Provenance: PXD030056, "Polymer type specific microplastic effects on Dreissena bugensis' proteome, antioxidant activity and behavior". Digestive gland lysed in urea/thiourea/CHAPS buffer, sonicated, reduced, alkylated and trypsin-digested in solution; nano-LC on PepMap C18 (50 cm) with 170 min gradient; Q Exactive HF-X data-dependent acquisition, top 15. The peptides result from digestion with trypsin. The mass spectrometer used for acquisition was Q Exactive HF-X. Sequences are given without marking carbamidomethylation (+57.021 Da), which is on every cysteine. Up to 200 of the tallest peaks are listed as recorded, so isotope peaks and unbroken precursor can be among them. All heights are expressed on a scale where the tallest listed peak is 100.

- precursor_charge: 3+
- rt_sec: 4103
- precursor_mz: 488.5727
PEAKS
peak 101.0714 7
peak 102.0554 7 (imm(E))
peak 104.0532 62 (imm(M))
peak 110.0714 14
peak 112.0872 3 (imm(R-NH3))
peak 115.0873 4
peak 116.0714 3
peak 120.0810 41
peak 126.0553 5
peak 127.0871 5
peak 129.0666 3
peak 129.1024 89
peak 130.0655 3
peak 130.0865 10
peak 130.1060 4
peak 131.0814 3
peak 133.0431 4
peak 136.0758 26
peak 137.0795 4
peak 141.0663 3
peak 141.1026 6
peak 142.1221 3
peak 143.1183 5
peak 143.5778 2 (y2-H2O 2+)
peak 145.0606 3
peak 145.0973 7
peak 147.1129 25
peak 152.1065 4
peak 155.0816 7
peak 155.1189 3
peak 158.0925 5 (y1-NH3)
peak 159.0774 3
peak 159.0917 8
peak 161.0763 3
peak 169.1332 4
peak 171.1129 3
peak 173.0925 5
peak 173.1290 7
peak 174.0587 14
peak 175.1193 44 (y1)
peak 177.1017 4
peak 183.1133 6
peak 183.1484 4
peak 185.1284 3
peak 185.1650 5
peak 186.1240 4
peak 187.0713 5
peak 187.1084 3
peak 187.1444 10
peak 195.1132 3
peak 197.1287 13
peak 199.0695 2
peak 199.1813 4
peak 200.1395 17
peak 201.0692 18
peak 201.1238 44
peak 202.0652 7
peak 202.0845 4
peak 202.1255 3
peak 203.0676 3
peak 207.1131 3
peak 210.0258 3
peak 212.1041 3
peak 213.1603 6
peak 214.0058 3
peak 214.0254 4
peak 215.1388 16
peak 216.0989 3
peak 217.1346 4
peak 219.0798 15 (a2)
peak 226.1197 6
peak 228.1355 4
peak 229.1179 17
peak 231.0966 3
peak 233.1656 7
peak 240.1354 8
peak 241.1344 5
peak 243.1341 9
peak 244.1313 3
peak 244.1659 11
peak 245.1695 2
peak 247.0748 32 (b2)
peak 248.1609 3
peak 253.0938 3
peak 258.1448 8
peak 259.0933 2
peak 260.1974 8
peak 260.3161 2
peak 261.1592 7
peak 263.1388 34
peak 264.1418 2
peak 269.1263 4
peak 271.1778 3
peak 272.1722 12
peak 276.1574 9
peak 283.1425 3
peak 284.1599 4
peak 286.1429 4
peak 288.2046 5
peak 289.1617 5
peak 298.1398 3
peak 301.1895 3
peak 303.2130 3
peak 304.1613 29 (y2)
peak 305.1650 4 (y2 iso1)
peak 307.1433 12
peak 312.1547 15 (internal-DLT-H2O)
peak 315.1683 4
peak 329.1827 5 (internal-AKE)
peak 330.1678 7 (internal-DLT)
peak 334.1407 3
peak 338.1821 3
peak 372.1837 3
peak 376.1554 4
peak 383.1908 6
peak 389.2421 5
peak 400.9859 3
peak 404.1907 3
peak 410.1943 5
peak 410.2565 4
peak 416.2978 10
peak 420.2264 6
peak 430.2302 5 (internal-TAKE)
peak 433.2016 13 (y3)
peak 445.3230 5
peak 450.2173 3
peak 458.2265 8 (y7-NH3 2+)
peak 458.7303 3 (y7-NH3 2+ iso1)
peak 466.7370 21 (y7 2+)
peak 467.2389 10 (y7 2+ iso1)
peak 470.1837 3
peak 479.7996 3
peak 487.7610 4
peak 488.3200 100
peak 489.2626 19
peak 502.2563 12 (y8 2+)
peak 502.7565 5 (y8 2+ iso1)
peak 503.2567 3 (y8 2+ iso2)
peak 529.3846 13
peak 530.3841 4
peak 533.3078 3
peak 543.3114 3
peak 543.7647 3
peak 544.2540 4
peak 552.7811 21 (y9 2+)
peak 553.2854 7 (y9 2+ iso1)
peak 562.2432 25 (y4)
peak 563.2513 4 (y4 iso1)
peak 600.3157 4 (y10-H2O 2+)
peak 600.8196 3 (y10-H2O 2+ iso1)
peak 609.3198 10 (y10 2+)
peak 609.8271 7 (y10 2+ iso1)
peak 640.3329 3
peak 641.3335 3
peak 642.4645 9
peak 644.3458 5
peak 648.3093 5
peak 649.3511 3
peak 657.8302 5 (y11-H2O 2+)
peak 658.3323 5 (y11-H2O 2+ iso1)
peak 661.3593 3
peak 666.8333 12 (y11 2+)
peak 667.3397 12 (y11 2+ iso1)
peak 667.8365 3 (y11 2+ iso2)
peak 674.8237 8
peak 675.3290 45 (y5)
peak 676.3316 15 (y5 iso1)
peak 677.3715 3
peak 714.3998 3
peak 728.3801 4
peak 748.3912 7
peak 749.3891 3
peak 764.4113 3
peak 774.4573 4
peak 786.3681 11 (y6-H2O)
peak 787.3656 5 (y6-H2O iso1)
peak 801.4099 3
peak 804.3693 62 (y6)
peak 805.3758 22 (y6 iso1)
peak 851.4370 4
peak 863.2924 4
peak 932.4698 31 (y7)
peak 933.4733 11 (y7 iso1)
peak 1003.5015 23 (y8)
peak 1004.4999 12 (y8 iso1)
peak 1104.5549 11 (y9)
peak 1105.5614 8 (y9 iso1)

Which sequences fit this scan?
MDLTAKELEEER, 99%

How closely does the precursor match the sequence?
By calculation the m/z is 488.5731, which means an error of -0.7 ppm.

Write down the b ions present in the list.
b2.

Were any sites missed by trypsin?
1 in total, after K6.